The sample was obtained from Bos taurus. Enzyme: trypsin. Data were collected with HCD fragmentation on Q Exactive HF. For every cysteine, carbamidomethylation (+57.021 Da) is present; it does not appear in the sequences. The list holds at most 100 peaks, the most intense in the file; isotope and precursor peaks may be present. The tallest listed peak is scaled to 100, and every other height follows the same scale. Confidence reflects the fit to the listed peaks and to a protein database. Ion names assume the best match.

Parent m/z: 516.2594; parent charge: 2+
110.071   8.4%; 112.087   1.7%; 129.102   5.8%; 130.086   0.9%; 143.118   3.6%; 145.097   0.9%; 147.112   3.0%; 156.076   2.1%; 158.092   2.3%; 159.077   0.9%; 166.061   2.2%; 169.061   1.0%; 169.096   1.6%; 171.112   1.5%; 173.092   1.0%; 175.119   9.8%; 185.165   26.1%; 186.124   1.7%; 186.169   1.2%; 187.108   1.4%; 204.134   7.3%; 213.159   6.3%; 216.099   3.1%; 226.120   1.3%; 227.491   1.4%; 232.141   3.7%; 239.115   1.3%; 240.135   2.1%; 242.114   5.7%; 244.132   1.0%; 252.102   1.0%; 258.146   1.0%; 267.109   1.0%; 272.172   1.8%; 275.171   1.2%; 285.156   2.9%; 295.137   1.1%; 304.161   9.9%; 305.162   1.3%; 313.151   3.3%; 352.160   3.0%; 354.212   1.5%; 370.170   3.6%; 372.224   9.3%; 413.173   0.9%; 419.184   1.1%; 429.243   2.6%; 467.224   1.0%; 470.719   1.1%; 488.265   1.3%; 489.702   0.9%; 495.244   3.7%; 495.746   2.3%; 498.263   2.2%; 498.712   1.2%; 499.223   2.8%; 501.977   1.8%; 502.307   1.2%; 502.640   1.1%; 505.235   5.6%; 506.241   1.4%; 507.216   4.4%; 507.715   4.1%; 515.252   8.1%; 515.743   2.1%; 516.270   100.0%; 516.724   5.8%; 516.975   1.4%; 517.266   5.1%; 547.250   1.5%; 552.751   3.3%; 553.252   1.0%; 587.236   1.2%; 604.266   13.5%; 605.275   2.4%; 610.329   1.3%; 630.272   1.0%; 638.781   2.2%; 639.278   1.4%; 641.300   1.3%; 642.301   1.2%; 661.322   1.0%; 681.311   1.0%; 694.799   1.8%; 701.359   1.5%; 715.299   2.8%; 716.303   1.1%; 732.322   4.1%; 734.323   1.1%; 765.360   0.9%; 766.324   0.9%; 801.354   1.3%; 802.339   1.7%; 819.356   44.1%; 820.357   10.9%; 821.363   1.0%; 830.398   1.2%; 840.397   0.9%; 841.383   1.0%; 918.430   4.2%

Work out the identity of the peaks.
y1: 175.12
y2: 304.16
y3: 419.18
y4: 547.25
y5: 604.27
y6: 732.32
y7: 819.36
y8: 918.43
b2: 213.16
y1-NH3: 158.09
y5-NH3: 587.24
y6-NH3: 715.30
y7-H2O: 801.35
y7-NH3: 802.34
a2: 185.17
int. VS-H2O: 169.10
int. VS: 187.11
int. SQ: 216.10
imm. R-NH3: 112.09
a2 iso1: 186.17
y2 iso1: 305.16
y5 iso1: 605.28
y6-NH3 iso1: 716.30
y7 iso1: 820.36
y7 iso2: 821.36

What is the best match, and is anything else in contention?
LVSQGQDER
Confidence in the match: 99%

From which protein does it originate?
Transmembrane protein 40 (TMEM40, G3X8F9), residues 36 to 44.

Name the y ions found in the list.
y1, y2, y3, y4, y5, y6, y7 and y8.

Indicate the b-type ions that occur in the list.
b2.